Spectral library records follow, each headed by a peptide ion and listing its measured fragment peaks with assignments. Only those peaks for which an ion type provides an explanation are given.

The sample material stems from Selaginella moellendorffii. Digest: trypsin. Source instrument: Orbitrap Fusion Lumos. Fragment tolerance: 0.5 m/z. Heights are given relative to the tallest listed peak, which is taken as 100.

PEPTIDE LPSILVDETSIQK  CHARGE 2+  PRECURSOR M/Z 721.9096
705.6 31 y6
712.8 100 parent-H2O++
820.7 65 y7
821.7 24 y7 13C
919.7 84 y8
920.7 23 y8 13C
1032.8 43 y9
1033.8 28 y9 13C
1232.9 38 y11
ID confidence: very high

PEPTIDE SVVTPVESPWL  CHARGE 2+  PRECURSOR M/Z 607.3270
387.3 33 b4
502.4 80 y4
503.4 16 y4 13C
598.3 89 parent-H2O++
631.2 39 y5
694.6 20 b7-H2O
712.5 100 b7
713.4 25 b7 13C
799.6 15 b8
827.6 86 y7
828.6 23 y7 13C
928.7 29 y8
929.7 20 y8 13C
1082.8 13 b10
ID confidence: very high